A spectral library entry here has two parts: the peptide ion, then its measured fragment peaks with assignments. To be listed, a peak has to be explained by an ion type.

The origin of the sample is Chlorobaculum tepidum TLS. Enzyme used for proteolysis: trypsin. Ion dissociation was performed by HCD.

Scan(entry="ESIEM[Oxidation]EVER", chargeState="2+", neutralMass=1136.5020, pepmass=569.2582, data=[
    (808.351,999,"y6"),
    (744.352,871,"y6-CH4SO"),
    (679.308,832,"y5"),
    (532.273,611,"y4"),
    (615.310,560,"y5-CH4SO"),
    (304.162,359,"y2"),
    (790.340,322,"y6-H2O"),
    (403.231,306,"y3"),
    (199.071,305,"b2-H2O"),
    (857.434,285,"y7-CH4SO"),
    (312.156,258,"b3-H2O"),
    (217.082,214,"b2"),
    (358.161,173,"int EVE"),
    (921.436,161,"y7"),
    (189.087,148,"a2"),
    (441.197,120,"b4-H2O"),
    (340.158,68,"y5++"),
    (461.222,68,"y7++")
])
Reliability: secure, 99%